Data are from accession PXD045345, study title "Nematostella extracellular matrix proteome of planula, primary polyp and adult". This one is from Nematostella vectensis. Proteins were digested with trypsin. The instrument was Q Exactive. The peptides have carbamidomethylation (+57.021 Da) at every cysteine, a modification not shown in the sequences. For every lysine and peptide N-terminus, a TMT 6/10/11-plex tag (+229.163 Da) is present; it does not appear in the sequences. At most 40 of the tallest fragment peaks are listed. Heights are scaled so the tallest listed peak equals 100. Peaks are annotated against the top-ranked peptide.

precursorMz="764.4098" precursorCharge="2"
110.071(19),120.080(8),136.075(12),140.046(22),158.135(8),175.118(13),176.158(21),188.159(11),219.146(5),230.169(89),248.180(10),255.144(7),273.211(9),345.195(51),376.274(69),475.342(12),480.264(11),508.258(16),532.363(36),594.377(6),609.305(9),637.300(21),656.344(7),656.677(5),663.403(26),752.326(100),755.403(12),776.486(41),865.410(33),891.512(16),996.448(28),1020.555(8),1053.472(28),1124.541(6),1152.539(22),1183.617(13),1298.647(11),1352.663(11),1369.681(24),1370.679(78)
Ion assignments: 136.075 -> immonium Y, 230.169 -> whole tag, 345.195 -> b1, 376.274 -> y1, 475.342 -> y2, 480.264 -> a2, 508.258 -> b2, 532.363 -> y3, 609.305 -> a3, 637.300 -> b3, 663.403 -> y4, 752.326 -> b4, 755.403 -> p-18^2, 776.486 -> y5, 865.410 -> b5, 891.512 -> y6, 996.448 -> b6, 1020.555 -> y7, 1053.472 -> b7, 1124.541 -> a8, 1152.539 -> b8, 1183.617 -> y8
ID: DYEDLMGVK
Conf.: 99%
Alternatives: none
Formula: C62[13C]8H112N12[15N]2O21S; Theoretical neutral mass: 1526.8056 Da; Precursor error: -0.4 ppm; Share of listed intensity explained: 71%; Backbone bonds with an ion: 8 of 8; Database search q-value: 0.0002; From protein: Lamin (NEMVEDRAFT_v1g170348, A7SGD1); Precursor neutral mass: 1526.805 Da; Stretches of unproven order: none